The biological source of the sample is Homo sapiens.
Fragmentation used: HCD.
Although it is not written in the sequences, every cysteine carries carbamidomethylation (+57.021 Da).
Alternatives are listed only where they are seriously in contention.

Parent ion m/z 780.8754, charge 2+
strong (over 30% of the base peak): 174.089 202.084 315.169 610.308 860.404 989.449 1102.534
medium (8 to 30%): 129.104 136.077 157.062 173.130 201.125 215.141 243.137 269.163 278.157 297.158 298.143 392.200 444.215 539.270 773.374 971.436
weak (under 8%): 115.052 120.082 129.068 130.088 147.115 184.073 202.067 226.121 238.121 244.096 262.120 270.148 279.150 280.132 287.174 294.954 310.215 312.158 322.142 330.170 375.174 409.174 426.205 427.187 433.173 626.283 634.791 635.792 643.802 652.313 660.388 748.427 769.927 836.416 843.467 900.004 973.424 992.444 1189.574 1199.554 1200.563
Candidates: {"[Acetyl]-SKNSLESYAFNMK": "90%", "SK[Acetyl]NSLESYAFNMK": "10%"}
Too few site-determining ions to place the modification firmly.
PTMs: acetylation on the N-terminus | Molecular formula: C68H105N17O23S | Bonds covered: 11 of 12 | Protein's organism: Homo sapiens | Neutral mass: 1559.736 Da | Residues whose order the peaks leave open: S1-K2
Peak labels, assuming the first: 120.082 (imm. F), 129.104 (y(1)-H2O), 130.088 (y(1)-NH3), 136.077 (imm. Y), 147.115 (y(1)), 173.130 (int(SL-CO)), 174.089 (int(NS-CO)), 184.073 (int(NS-H2O)), 201.125 (int(SL)), 202.084 (int(NS)), 215.141 (int(LE-CO)), 243.137 (int(LE)), 262.120 (int(FN)), 278.157 (y(2)), 297.158 (int(NSL-H2O)), 312.158 (int(SLE-H2O)), 315.169 (int(NSL)), 322.142 (int(SYA)), 330.170 (int(SLE)), 375.174 (y(3)-NH3), 392.200 (y(3)), 444.215 (int(NSLE)), 539.270 (y(4)), 610.308 (y(5)), 643.802 (y(11)-NH3 2+), 652.313 (y(11) 2+), 773.374 (y(6)), 860.404 (y(7)), 971.436 (y(8)-H2O), 989.449 (y(8)), 1102.534 (y(9)), 1189.574 (y(10))